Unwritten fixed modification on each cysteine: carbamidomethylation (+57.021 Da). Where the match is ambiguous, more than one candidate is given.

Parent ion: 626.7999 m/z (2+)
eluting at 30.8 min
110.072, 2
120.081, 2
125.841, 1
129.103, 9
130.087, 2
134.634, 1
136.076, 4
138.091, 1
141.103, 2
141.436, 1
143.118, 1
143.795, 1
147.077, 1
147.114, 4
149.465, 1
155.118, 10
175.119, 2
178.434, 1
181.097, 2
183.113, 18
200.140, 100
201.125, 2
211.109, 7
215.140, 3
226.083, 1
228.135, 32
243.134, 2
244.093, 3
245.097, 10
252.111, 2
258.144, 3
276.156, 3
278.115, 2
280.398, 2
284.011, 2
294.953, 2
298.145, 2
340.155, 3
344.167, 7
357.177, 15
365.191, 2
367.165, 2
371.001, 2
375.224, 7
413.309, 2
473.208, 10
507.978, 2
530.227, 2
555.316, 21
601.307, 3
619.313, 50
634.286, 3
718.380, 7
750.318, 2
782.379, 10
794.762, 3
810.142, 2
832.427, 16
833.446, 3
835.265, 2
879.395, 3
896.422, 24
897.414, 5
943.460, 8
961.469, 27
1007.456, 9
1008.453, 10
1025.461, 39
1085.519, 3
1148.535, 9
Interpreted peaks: y1 +K 147.114 | y2 +E 276.156 | y3 +V 375.224 | y5 +PM(+15.99) 619.313 | y6 +Y 782.379 | y7 +N 896.422 | y8 +E 1025.461 | b2 +NL 228.135 | b3 +E 357.177 | b5 +NY 634.286 | y1-18 129.103 | y1-17 130.087 | y2-18 258.144 | y5-64 555.316 | y5-18 601.307 | y6-64 718.380 | y7-64 832.427 | y7-17 879.395 | y8-64 961.469 | y8-18 1007.456 | b2-17 211.109 | b3-17 340.155 | a2 200.140 | int LE-28 215.140 | int EN-18 226.083 | int LE 243.134 | int EN 244.093 | int PM(+15.99) 245.097 | int NY 278.115 | int PM(+15.99)V 344.167 | int PM(+15.99)VE 473.208 | imm Y 136.076 | y8-18 13C 1008.453
Best match: NLENYPM(+15.99)VEK
Assignment confidence: 99%
Competing matches: -
Modified residues: oxidation on M7 | Chemical formula: C54H85N13O19S | Precursor error: +3.8 ppm | Share of listed intensity explained: 80% | Backbone bonds with an ion: 7 of 9 | Residues whose order the peaks leave open: N1-L2, P6-M7

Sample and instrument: Sample organism: Homo sapiens. These are HCD spectra.